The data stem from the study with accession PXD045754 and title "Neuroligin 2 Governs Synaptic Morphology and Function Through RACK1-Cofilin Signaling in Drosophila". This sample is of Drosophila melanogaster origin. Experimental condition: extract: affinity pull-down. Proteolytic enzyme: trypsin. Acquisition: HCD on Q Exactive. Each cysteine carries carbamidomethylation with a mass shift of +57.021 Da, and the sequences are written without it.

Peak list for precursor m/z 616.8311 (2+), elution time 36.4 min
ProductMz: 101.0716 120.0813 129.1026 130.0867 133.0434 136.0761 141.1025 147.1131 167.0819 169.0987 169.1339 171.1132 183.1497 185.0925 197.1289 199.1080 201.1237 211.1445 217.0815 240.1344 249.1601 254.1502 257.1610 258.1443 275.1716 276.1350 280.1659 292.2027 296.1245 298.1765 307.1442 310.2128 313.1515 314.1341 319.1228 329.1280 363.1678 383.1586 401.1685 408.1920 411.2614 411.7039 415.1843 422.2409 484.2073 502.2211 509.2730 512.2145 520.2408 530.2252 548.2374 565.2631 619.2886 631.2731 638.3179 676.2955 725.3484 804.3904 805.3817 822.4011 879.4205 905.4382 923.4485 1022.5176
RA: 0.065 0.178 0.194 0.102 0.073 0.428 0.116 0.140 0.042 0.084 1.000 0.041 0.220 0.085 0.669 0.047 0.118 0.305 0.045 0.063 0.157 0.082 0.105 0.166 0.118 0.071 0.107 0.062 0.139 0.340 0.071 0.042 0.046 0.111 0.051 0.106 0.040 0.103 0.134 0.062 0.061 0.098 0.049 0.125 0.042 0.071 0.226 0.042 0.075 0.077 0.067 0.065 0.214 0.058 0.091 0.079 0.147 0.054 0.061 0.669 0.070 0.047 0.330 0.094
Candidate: IPVTPSESFQK - confident, 99%
Modified residues: none
Elemental formula: C56H89N13O18
Monoisotopic mass: 1231.6449 Da
Precursor error: +2.3 ppm
Cleavages seen: 9 of 10
Protein's organism: Drosophila melanogaster
Measured neutral mass: 1231.648 Da
What each peak is:
| m/z | ion |
|---|---|
| 822.4011 | y(7) |
| 298.1765 | int. PVT |
| 923.4485 | y(8) |
| 211.1445 | b(2) |
| 509.2730 | y(4) |
| 183.1497 | a(2) |
| 129.1026 | y(1)-H2O |
| 120.0813 | imm. F |
| 258.1443 | y(2)-NH3 |
| 725.3484 | y(6) |
| 147.1131 | y(1) |
| 296.1245 | int. PSE-H2O |
| 401.1685 | int. PSES |
| 422.2409 | y(3) |
| 275.1716 | y(2) |
| 314.1341 | int. PSE |
| 280.1659 | int. PVT-H2O |
| 257.1610 | y(2)-H2O |
| 130.0867 | y(1)-NH3 |
| 411.7039 | y(7)(2+) |
| 1022.5176 | y(9) |
| 638.3179 | y(5) |
| 676.2955 | int. PSESFQ |
| 548.2374 | int. PSESF |
| 101.0716 | imm. Q |
| 292.2027 | b(3)-H2O |
| 805.3817 | y(7)-NH3 |
| 411.2614 | b(4) |
| 804.3904 | y(7)-H2O |
| 415.1843 | int. TPSE |
| 905.4382 | y(8)-H2O |
| 310.2128 | b(3) |
| 363.1678 | int. SFQ |